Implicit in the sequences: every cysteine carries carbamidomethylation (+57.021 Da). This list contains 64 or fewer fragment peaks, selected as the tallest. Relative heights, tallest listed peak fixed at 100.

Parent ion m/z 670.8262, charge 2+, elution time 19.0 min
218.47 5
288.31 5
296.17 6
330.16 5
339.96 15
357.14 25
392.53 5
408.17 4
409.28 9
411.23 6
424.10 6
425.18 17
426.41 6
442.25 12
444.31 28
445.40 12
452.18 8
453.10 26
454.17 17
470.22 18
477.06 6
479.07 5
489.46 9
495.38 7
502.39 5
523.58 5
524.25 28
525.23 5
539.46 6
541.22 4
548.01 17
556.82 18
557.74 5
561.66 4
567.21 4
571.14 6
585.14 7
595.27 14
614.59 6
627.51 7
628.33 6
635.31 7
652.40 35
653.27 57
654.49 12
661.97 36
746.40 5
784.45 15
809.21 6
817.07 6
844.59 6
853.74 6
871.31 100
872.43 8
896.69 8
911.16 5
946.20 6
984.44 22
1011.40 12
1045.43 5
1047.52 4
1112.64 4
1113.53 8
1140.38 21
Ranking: {"IDQISMEEVDR(+6)": 0.99}
Mods: a heavy SILAC label on R11; Formula: C48[13C]6H91N15O22S; Error: -0.5 ppm; Backbone bonds with an ion: 7 of 10; Source protein: Developmentally-regulated GTP-binding protein 2 (Drg2, Q9QXB9); Residues: 248-258; Order not shown by the fragments: I1-D2, E8-V9, D10-R11
Peaks accounted for: y(2) (296.17); b(3) (357.14); a(4) (442.25); b(4)-H2O (452.18); b(4)-NH3 (453.10); b(4) (470.22); y(4) (524.25); y(4) M+1 (525.23); y(9)++ (556.82); y(5)-H2O (635.31); y(5) (653.27); p-H2O++ (661.97); y(6) (784.45); y(7) (871.31); y(7) M+1 (872.43); y(8) (984.44); b(9) (1045.43); y(9) (1112.64)

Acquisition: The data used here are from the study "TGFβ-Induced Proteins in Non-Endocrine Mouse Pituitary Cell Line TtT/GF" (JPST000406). The material is from Mus musculus. Sample details: strain: TtT/GF; material: cultured cells; silac mix: vehicle (light) and TGFβ (heavy); fraction: fraction 1. Peptides were generated by digestion with trypsin. The instrument in this experiment was LTQ Orbitrap. Fragments were measured at unit resolution, so match them within 0.5 m/z.